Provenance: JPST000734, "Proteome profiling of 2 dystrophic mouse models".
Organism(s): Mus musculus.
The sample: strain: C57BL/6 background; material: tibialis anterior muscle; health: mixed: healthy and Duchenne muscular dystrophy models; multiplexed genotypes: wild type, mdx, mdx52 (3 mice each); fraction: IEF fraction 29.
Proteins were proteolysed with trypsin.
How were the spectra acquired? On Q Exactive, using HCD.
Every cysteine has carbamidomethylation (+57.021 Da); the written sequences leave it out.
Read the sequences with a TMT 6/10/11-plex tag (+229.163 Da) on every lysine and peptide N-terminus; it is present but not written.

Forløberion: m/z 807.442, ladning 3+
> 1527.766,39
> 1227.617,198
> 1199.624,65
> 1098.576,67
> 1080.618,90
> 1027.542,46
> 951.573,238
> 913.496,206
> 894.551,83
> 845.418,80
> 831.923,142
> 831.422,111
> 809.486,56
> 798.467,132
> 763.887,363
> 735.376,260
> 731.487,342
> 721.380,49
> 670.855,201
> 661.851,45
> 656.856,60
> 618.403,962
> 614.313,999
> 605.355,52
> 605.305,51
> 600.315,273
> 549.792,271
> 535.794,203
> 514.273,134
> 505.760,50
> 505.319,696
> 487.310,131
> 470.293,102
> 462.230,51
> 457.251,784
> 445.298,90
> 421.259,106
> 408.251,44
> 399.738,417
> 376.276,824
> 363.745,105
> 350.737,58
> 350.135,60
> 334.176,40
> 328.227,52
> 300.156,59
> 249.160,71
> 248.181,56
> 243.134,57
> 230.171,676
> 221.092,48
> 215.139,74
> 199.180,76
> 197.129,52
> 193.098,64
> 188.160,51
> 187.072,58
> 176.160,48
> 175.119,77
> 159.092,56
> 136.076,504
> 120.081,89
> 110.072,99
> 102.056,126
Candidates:
1. TRPVDDGGAEIEGYILEK	secure
Calculated monoisotopic mass: 2419.3000 Da | Matched intensity: 82% | From protein: Titin (Ttn, A2ASS6) | Protein's organism: Mus musculus
Peak assignments: 614.313 b10²⁺, 618.403 y3, 376.276 y1, 457.251 b6²⁺, 505.319 y2, 230.171 tag ion, 136.076 immonium Y, 399.738 b5²⁺, 763.887 b13²⁺, 731.487 y4, 549.792 b9²⁺, 735.376 b12²⁺, 951.573 y6, 913.496 b6, 670.855 b11²⁺, 1227.617 b10, 514.273 b8²⁺, 798.467 b5, 487.310 y2-H2O, 102.056 immonium E, 470.293 b2-NH3, 1080.618 y7, 894.551 y5, 845.418 b14²⁺, 215.139 int. EI-CO, 1098.576 b9, 1199.624 a10, 193.098 int. GY-CO, 350.135 int. EGY, 300.156 int. IEG, 187.072 int. EG, 243.134 int. EI, 197.129 int. PV, 605.305 b10-H2O²⁺, 505.760 b8-NH3²⁺, 221.092 int. GY, 1027.542 b8, 661.851 b11-H2O²⁺, 334.176 int. GYI